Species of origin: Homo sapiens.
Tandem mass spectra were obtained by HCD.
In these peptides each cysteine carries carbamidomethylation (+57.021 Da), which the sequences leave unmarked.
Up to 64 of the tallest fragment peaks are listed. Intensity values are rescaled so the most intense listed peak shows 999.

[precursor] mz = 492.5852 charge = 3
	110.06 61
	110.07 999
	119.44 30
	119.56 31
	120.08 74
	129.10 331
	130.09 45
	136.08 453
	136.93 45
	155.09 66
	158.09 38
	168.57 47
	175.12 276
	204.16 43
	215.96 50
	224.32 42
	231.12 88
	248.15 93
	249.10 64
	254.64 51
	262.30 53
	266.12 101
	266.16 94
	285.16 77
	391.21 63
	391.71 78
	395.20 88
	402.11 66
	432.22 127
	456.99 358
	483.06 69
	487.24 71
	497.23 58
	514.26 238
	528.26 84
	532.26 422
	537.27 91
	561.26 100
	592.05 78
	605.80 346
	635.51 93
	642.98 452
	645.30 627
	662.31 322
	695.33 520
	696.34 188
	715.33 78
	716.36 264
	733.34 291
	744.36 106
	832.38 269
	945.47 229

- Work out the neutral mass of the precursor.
  Neutral mass: 1474.734 Da; formula: (m/z − 1.00728) × 3.

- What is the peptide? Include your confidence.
  HKHQIHYHYGR
Assignment confidence: 99%

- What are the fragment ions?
  110.07 [immonium H], 136.08 [immonium Y], 158.09 [y1-NH3], 175.12 [y1], 248.15 [b2-H2O], 266.12 [int. HQ], 266.16 [b2], 391.21 [b6++], 395.20 [y3], 532.26 [y4], 537.27 [y8++], 605.80 [y9++], 695.33 [y5], 832.38 [y6], 945.47 [y7]

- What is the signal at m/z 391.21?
  m/z 391.21 is due to b6++, that is, the first 6 residues (HKHQIH), charge 2+.

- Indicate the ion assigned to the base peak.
  That's immonium H at m/z 110.07, in other words the immonium ion of histidine.